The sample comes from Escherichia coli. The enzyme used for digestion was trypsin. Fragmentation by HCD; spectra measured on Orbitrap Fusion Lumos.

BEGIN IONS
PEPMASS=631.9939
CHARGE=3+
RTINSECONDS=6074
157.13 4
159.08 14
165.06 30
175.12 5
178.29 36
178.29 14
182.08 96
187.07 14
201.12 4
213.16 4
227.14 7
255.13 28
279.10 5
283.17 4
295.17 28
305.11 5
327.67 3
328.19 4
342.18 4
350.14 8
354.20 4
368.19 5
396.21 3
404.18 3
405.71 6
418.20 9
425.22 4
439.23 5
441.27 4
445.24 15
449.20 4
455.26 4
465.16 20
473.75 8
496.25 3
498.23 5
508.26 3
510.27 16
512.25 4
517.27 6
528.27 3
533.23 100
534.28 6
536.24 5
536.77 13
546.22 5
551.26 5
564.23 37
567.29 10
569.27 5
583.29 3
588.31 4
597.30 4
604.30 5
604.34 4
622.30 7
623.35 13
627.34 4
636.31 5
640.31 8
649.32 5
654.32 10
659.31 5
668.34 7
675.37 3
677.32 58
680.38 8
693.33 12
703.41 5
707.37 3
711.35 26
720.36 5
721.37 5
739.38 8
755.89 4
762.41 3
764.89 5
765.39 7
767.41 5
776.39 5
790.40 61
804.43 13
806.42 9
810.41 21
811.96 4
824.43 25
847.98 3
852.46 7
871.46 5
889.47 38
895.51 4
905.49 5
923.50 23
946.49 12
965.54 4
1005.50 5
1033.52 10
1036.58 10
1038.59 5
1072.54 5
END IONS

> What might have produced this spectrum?
DAYDVLIVGSGPAGAAAAIY
Estimated probability: 99%

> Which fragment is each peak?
[(182.08, "y1"), (790.40, "b7"), (677.32, "b6"), (889.47, "b8"), (564.23, "b5"), (295.17, "y2"), (465.16, "b4"), (159.08, "a2"), (187.07, "b2"), (804.43, "y9"), (946.49, "b9"), (1033.52, "b10"), (350.14, "b3"), (1005.50, "y12"), (649.32, "a6"), (1072.54, "b11-H2O"), (536.24, "a5"), (871.46, "b8-H2O"), (546.22, "b5-H2O"), (439.23, "internal PAGAAA"), (368.19, "internal PAGAA"), (659.31, "b6-H2O"), (328.19, "internal DVL"), (449.20, "internal AYDV"), (441.27, "internal DVLI"), (707.37, "y8"), (762.41, "a7")]

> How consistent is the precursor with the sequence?
The m/z should be 631.9913 in theory, so the error is +4.2 ppm.

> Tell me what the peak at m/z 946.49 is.
The peak at m/z 946.49 is the ion b9, which here means the first 9 residues (DAYDVLIVG), charge 1+.

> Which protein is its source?
Alkyl hydroperoxide reductase subunit F (ahpF, P35340), residues 211 to 230.

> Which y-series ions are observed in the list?
y1, y2, y8, y9 and y12.